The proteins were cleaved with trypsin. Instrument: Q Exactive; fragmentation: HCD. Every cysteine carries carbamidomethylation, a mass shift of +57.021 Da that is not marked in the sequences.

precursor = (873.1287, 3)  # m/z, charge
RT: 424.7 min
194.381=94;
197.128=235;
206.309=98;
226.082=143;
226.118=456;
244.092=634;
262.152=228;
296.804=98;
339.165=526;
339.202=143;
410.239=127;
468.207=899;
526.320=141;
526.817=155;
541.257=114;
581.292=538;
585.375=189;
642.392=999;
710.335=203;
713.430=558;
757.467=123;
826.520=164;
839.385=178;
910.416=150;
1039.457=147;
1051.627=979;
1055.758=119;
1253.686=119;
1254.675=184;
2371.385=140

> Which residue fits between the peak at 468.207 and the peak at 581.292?
Observed 113.085, residue mass 113.084, matched to leucine or isoleucine (L/I).

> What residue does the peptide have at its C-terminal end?
Arginine [R].

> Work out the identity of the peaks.
| m/z | ion |
|---|---|
| 197.13 | a(2) |
| 226.08 | internal NE-H2O |
| 226.12 | internal PQ |
| 244.09 | internal NE |
| 262.15 | y(2) |
| 339.17 | b(3) |
| 339.20 | internal PQL |
| 410.24 | internal PQLA |
| 468.21 | b(4) |
| 526.32 | y(10)^2+ |
| 526.82 | y(10)^2+ iso1 |
| 581.29 | b(5) |
| 585.38 | y(5) |
| 642.39 | y(6) |
| 710.34 | b(6) |
| 713.43 | y(7) |
| 826.52 | y(8) |
| 839.39 | b(7) |
| 910.42 | b(8) |
| 1039.46 | b(9) |
| 1051.63 | y(10) |
| 1253.69 | y(12) |

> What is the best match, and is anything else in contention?
(pyro)-QINELEEAEVLISDPQLAGPLLSR
Confidence in the match: 0.98

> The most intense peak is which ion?
That's y(6) at m/z 642.392, in other words the last 6 residues (GPLLSR), charge 1+.

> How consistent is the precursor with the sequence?
The mass error is -0.1 ppm, as the calculated m/z is 873.1288.